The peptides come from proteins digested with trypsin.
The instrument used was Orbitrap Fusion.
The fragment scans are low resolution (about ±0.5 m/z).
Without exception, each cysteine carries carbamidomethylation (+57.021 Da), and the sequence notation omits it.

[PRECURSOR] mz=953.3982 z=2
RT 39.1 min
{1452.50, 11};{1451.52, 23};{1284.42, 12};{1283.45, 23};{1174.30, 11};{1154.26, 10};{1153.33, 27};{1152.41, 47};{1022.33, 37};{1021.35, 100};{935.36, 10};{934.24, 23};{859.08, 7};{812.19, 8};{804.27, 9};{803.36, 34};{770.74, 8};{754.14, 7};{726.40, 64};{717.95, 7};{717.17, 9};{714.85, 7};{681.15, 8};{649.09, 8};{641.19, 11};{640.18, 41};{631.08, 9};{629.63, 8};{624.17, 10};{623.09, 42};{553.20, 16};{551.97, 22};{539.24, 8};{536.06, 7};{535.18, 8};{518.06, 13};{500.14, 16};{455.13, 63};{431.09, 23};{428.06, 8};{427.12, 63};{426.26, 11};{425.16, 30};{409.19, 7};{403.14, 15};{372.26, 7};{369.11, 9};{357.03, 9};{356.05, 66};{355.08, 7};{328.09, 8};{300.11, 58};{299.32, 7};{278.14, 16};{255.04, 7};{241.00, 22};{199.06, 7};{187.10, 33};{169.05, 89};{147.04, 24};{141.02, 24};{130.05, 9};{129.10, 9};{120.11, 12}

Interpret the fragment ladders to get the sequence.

With a charge of 2+, the precursor at m/z 953.3982 amounts to 1904.782 Da as a neutral molecule.

y ions in order from the C-terminus, measured from water plus a proton (19.018):
y1 147.04: +128.02 = K/Q
y2 278.14: +131.10 = M
y3 425.16: +147.02 = F
y4 553.20: +128.04 = K/Q
y5 640.18: +86.98 = S
y6 803.36: +163.18 = Y
y7 934.24: +130.88 = M
y8 1021.35: +87.11 = S
y9 1152.41: +131.06 = M
y10 1283.45: +131.04 = M
y12 1451.52: +168.07 = a gap that could be A + P
MH+ minus the last y ion: 454.27 = an unassigned stretch

b series (read from the N-terminus; start 1.007, a proton):
b? 241.00: +239.99 = an unassigned stretch
b? 356.05: +115.05 = D
b? 455.13: +99.08 = V
b? 623.09: +167.96 = a gap that could be A + P
b? 754.14: +131.05 = M

What the steps support is [239.99 Da]DV[167.96 Da]MMSMYS(K/Q)FM(K/Q); they leave the rest open.

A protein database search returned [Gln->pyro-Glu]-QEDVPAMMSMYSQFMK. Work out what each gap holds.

The gap of 239.99 is [Gln->pyro-Glu]-QE, calculated 240.075.
The gap of 167.96 is PA, calculated 168.090.
The peptide's calculated mass is 1904.782 Da.

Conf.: 99%
Peak labels:
- 147.04: y1
- 278.14: y2
- 425.16: y3
- 553.20: y4
- 640.18: y5
- 803.36: y6
- 934.24: y7
- 1021.35: y8
- 1152.41: y9
- 1283.45: y10
- 1451.52: y12
- 726.40: y12 2+
- 241.00: b2
- 356.05: b3
- 455.13: b4
- 623.09: b6
- 754.14: b7
- 129.10: y1-H2O
- 328.09: a3
- 427.12: a4
- 120.11: F immonium
- 357.03: b3 M+1
- 426.26: y3 M+1
- 624.17: b6 M+1
- 641.19: y5 M+1
- 804.27: y6 M+1
- 935.36: y7 M+1
- 1022.33: y8 M+1
- 1153.33: y9 M+1
- 1284.42: y10 M+1
- 1452.50: y12 M+1